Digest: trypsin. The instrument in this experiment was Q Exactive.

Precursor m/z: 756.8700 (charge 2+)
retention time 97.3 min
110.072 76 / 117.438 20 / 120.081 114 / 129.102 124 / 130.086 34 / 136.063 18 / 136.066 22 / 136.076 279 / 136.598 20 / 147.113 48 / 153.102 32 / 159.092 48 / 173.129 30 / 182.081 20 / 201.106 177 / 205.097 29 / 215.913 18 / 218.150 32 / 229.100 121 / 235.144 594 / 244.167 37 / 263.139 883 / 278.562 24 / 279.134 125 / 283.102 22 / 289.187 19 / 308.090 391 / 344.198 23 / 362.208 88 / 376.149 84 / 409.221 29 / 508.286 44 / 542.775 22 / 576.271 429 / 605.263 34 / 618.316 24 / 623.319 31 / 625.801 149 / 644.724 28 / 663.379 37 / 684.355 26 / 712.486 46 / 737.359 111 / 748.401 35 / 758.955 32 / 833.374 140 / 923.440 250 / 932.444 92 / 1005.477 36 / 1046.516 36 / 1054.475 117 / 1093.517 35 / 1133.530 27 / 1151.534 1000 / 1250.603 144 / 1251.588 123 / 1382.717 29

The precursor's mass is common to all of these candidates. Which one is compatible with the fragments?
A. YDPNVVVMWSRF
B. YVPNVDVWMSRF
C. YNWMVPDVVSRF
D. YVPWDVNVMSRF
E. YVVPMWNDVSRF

The peptide is YVVPMWNDVSRF (E). Compare the matched b and y ions: 2 for A, 4 for B, 3 for C, 4 for D and 12 for E.

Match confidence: confident
Ions assigned:
m/z 409.221: y3
m/z 508.286: y4
m/z 623.319: y5
m/z 737.359: y6
m/z 923.440: y7
m/z 1054.475: y8
m/z 1151.534: y9
m/z 576.271: y9^2
m/z 1250.603: y10
m/z 625.801: y10^2
m/z 263.139: b2
m/z 362.208: b3
m/z 1133.530: y9-18
m/z 344.198: b3-18
m/z 235.144: a2
m/z 201.106: PM-28 internal
m/z 229.100: PM internal
m/z 120.081: immonium F
m/z 136.076: immonium Y
m/z 159.092: immonium W